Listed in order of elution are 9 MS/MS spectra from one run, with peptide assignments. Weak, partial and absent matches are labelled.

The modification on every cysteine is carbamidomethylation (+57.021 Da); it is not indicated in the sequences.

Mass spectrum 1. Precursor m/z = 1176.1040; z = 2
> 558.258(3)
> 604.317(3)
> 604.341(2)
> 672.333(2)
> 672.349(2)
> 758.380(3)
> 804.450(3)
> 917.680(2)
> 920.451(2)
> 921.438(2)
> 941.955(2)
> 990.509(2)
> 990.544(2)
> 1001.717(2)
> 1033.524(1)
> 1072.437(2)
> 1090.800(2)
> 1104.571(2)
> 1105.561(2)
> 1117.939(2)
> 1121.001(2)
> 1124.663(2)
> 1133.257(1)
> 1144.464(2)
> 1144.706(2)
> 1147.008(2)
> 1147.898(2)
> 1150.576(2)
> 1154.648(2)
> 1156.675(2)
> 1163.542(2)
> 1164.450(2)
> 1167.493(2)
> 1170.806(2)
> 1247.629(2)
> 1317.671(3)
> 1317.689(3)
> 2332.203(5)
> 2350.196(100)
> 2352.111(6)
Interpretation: FNSINISSGIAAAN(+0.98)WSIDTGALK
Posterior probability: 0.60
Lower-ranked matches: FNSIN(+0.98)ISSGIAAANWSIDTGALK, probability 0.10; FN(+0.98)SINISSGIAAANWSIDTGALK, probability 0.10; FNSINISSGIAAANWSIDTGALK via the M+1 peak, probability 0.05; anything else, probability 0.15
Protein match: T9SS C-terminal target domain-containing protein (D1632_04965, A0A3M7LFJ5)
Ions assigned (top candidate): 604.341 [y6] | 804.450 [y8] | 990.509 [y9] | 1105.561 [y10] | 1247.629 [y12] | 920.451 [b9] | 1033.524 [b10] | 1104.571 [b11] | 558.258 [b5-H2O] | 672.333 [b6-NH3] | 758.380 [b7-H2O]

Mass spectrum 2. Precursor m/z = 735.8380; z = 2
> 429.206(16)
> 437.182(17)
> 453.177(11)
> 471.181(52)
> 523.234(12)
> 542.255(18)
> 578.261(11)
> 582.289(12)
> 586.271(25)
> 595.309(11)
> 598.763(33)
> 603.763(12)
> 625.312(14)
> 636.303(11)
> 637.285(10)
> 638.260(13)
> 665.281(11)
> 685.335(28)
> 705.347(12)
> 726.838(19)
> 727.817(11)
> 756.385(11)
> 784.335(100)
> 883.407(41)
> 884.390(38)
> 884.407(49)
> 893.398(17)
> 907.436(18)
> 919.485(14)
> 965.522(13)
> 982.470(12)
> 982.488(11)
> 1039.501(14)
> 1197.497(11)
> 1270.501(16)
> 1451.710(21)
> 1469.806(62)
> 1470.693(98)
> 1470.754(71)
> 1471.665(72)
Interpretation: ASSAGN(+0.98)VVFNNSM(+15.99)R
Posterior probability: 0.55
Lower-ranked matches: ASSAGNVVFNNSM(+15.99)R via the M+1 peak, probability 0.10; anything else, probability 0.35
Either deamidation, or the instrument picked a heavier isotope.
Ions assigned (top candidate): 523.234 [y4] | 784.335 [y6] | 883.407 [y7] | 982.470 [y8] | 471.181 [b6-H2O] | 726.838 [precursor-H2O^2+]

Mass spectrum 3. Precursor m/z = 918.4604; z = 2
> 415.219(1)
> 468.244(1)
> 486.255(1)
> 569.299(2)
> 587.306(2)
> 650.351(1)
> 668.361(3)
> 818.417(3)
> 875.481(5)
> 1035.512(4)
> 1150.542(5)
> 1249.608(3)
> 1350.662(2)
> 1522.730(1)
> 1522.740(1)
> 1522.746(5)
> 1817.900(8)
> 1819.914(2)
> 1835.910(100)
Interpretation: Q(+0.98)AITATVDCPSSDITKK
Posterior probability: 0.98
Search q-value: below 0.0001
Ions assigned: 875.481 [y8] | 1035.512 [y9] | 1150.542 [y10] | 1249.608 [y11] | 1350.662 [y12] | 1522.740 [y14] | 818.417 [y15^2+] | 415.219 [b4] | 486.255 [b5] | 587.306 [b6] | 468.244 [b5-H2O] | 668.361 [b7-H2O] | 1835.910 [precursor]

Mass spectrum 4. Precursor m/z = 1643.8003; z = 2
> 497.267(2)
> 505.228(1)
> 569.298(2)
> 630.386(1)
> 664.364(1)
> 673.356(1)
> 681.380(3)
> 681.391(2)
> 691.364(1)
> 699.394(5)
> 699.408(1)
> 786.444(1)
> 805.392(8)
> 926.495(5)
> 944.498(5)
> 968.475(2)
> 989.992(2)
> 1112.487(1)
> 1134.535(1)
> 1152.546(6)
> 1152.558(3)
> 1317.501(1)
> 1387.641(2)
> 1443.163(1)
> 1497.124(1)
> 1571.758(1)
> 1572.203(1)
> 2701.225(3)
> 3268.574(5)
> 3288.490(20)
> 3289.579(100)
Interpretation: ISNSIAISSAPNSSAFIDASSNPSYNGTTN(+0.98)IGK
Posterior probability: 0.65
Lower-ranked matches: ISNSIAISSAPNSSAFIDASSNPSYN(+0.98)GTTNIGK, probability 0.15; anything else, probability 0.20
The fragments leave the site open.
Ions assigned (top candidate): 691.364 [y7] | 805.392 [y8] | 968.475 [y9] | 1152.558 [y11] | 2701.225 [y27] | 699.408 [b7] | 786.444 [b8] | 944.498 [b10] | 673.356 [y7-H2O] | 1134.535 [y11-H2O] | 497.267 [b5-H2O] | 569.298 [b6-NH3] | 681.391 [b7-H2O] | 926.495 [b10-H2O]

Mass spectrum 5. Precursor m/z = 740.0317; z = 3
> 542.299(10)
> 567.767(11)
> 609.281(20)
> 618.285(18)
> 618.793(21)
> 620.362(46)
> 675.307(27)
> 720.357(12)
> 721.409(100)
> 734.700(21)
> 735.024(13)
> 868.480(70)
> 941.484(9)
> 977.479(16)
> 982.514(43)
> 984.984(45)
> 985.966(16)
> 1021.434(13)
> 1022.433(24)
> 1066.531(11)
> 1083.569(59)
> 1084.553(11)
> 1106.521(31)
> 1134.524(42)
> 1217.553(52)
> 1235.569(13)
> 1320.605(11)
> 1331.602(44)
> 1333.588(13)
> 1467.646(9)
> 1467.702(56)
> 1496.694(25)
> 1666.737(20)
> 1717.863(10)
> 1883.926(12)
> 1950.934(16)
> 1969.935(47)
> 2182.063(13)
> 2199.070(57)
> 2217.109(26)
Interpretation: TFSFDHQTGITNFTSSVSLK via the M+1 peak
Posterior probability: 0.90
Protein match: DUF4403 family protein (D1632_02545, A0A3M7LI18)
Ions assigned: 620.362 [y6] | 721.409 [y7] | 868.480 [y8] | 982.514 [y9] | 1083.569 [y10] | 941.484 [y17^2+] | 984.984 [y18^2+] | 1021.434 [b9] | 1134.524 [b10] | 567.767 [b10^2+] | 1235.569 [b11] | 618.285 [b11^2+] | 675.307 [b12^2+] | 1496.694 [b13] | 1066.531 [y10-NH3] | 1717.863 [y16-NH3] | 1950.934 [y18-H2O] | 1217.553 [b11-H2O] | 609.281 [b11-H2O^2+] | 1331.602 [b12-H2O] | 1666.737 [b15-H2O] | 1106.521 [a10] | 1022.433 [b9 M+1]

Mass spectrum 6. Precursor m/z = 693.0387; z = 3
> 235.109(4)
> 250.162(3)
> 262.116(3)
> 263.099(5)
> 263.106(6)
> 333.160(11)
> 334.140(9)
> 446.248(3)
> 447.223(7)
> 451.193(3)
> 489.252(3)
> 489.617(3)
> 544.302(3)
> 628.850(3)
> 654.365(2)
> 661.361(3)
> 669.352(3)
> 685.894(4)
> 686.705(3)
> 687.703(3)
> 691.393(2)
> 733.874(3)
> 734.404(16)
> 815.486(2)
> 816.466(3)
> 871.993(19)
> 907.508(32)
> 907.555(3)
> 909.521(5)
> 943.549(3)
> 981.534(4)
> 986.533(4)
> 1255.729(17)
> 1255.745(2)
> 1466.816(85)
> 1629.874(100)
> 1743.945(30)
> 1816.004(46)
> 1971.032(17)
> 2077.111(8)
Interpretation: N(+0.98)FAIYPNPSKDEVNILLK via the M+1 peak
Posterior probability: 0.80
Lower-ranked matches: anything else, probability 0.20
Ions assigned: 943.549 [y8] | 1255.729 [y11] | 1466.816 [y13] | 1629.874 [y14] | 871.993 [y15^2+] | 907.508 [y16^2+] | 654.365 [y17^3+] | 263.106 [b2] | 334.140 [b3] | 447.223 [b4] | 235.109 [a2] | 686.705 [precursor-H2O^3+]

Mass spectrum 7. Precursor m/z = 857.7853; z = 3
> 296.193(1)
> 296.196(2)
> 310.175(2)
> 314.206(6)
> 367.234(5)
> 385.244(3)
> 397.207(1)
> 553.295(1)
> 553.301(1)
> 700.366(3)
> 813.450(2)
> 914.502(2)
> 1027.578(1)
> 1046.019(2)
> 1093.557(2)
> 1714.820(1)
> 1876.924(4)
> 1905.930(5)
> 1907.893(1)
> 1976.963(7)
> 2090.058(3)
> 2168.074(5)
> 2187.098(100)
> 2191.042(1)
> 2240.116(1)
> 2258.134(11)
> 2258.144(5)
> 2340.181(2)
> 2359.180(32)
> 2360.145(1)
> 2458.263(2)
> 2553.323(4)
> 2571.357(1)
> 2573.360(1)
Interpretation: LVTAPLAN(+0.98)GTFNTQDLTLFKDYK
Posterior probability: 0.70
Lower-ranked matches: LVTAPLANGTFNTQ(+0.98)DLTLFKDYK, probability 0.10; LVTAPLANGTFN(+0.98)TQDLTLFKDYK, probability 0.10
The fragments leave the site open.
Ions assigned (top candidate): 310.175 [y2] | 553.301 [y4] | 700.366 [y5] | 813.450 [y6] | 914.502 [y7] | 1027.578 [y8] | 1905.930 [y16] | 1976.963 [y17] | 2090.058 [y18] | 2187.098 [y19] | 2258.134 [y20] | 2359.180 [y21] | 2458.263 [y22] | 314.206 [b3] | 385.244 [b4] | 2240.116 [y20-H2O] | 296.196 [b3-H2O] | 367.234 [b4-H2O] | 397.207 [int PLAN(+0.98)]

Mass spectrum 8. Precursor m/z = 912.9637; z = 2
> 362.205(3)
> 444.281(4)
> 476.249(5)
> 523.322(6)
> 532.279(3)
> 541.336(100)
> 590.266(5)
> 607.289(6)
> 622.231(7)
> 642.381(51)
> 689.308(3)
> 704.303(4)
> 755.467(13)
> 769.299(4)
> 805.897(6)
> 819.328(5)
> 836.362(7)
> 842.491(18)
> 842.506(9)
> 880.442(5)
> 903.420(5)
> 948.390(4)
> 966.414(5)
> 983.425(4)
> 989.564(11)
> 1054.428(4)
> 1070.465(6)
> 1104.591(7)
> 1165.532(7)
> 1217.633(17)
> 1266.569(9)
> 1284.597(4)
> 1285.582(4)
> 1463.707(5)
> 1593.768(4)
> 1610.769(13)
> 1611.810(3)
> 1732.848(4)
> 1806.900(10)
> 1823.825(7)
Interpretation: TLFNMNN(+0.98)FSITPPLSK
Posterior probability: 0.95
Ions assigned: 444.281 [y4] | 541.336 [y5] | 642.381 [y6] | 755.467 [y7] | 842.491 [y8] | 989.564 [y9] | 1104.591 [y10] | 1463.707 [y13] | 1610.769 [y14] | 805.897 [y14^2+] | 362.205 [b3] | 476.249 [b4] | 607.289 [b5] | 836.362 [b7] | 983.425 [b8] | 1070.465 [b9] | 1284.597 [b11] | 523.322 [y5-H2O] | 1593.768 [y14-NH3] | 590.266 [b5-NH3] | 704.303 [b6-NH3] | 819.328 [b7-NH3] | 966.414 [b8-NH3] | 1165.532 [b10-H2O] | 1266.569 [b11-H2O]

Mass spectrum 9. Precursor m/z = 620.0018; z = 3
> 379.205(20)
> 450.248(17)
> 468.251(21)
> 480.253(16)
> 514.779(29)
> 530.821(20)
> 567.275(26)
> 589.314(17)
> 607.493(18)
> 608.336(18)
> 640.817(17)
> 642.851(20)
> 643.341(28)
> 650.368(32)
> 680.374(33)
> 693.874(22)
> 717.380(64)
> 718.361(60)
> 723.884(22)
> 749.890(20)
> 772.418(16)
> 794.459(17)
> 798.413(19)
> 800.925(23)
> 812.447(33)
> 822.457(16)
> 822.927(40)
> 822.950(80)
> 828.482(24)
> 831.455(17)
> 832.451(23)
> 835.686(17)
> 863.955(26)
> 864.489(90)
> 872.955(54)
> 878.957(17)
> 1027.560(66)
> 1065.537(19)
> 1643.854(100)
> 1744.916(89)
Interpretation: ITTVGHAIAYIEEVVN(+0.98)K
Posterior probability: 0.85
Lower-ranked matches: anything else, probability 0.15
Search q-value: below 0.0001; Protein match: Acyl carrier protein (acpP, A0A3M7TKA1)
Ions assigned: 589.314 [y5] | 718.361 [y6] | 831.455 [y7] | 1065.537 [y9] | 693.874 [y12^2+] | 1643.854 [y15] | 1744.916 [y16] | 872.955 [y16^2+] | 680.374 [b7] | 864.489 [b9] | 1027.560 [b10] | 863.955 [y16-H2O^2+] | 379.205 [int GHAI]

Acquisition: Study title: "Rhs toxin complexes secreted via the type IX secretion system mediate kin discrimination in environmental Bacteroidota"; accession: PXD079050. Organism(s): Chryseobacterium nematophagum. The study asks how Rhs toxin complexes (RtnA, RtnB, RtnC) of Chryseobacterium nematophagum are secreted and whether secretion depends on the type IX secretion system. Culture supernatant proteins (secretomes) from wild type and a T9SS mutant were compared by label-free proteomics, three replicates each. Conditions of this sample: material: culture supernatant (secreted proteins); genotype: wild type; time: overnight culture; extract: TCA precipitation. Proteins were cut into peptides with trypsin. The instrument used was timsTOF HT.